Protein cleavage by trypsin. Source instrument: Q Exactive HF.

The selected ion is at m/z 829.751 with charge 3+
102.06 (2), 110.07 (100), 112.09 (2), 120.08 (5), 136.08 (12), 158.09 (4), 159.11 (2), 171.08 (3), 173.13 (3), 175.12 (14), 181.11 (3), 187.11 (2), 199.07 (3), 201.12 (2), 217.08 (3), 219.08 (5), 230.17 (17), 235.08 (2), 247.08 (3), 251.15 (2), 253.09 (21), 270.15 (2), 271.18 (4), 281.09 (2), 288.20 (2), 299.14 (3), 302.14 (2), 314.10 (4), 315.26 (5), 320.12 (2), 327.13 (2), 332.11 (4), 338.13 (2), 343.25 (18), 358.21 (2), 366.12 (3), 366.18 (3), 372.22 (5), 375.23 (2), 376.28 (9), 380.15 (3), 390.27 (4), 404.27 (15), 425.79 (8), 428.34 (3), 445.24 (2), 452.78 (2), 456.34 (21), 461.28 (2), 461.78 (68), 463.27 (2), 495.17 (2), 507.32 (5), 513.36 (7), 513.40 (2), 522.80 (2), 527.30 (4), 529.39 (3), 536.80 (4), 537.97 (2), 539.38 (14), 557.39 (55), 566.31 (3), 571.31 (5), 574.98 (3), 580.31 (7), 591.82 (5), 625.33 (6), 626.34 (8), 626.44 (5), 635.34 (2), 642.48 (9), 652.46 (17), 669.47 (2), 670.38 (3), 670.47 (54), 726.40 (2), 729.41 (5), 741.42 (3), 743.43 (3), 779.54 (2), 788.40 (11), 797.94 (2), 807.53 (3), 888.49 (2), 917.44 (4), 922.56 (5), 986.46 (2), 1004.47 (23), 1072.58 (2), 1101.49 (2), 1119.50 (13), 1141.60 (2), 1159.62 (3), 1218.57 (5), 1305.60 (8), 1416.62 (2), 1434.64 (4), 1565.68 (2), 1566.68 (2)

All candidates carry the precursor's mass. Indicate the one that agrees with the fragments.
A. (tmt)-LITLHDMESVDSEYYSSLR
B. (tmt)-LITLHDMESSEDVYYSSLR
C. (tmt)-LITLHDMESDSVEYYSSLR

A
Counting the matched b and y ions gives 23 for A, 20 for B and 21 for C.

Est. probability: 99%
Assignments:
- 102.06: E immonium
- 110.07: H immonium
- 112.09: R-NH3 immonium
- 136.08: Y immonium
- 158.09: y1-NH3
- 159.11: int SV-CO
- 173.13: int SL-CO
- 175.12: y1
- 187.11: int SV
- 199.07: int ES-H2O
- 201.12: int SL
- 217.08: int ES
- 219.08: int DM-CO
- 230.17: tag ion
- 247.08: int DM
- 251.15: int LH
- 253.09: int HD
- 271.18: y2-NH3
- 288.20: y2
- 299.14: int YY-CO
- 302.14: int SVD
- 314.10: int DSE-H2O
- 315.26: a1
- 320.12: int YSS-H2O
- 327.13: int YY
- 332.11: int DSE
- 338.13: int YSS
- 343.25: b1
- 358.21: y3-NH3
- 366.18: int LHD
- 375.23: y3
- 380.15: int SEY
- 404.27: b5²⁺
- 428.34: a2
- 445.24: y4-NH3
- 452.78: b6-H2O²⁺
- 456.34: b2
- 461.78: b6²⁺
- 495.17: int DSEY
- 527.30: b7²⁺
- 529.39: a3
- 539.38: b3-H2O
- 557.39: b3
- 591.82: b8²⁺
- 625.33: y5
- 626.34: b9-H2O²⁺
- 635.34: b9²⁺
- 642.48: a4
- 652.46: b4-H2O
- 670.47: b4
- 779.54: a5
- 788.40: y6
- 807.53: b5
- 917.44: y7
- 922.56: b6
- 986.46: y8-H2O
- 1004.47: y8
- 1101.49: y9-H2O
- 1119.50: y9
- 1218.57: y10
- 1305.60: y11
- 1416.62: y12-H2O
- 1434.64: y12
- 1565.68: y13
- 1566.68: y13 iso1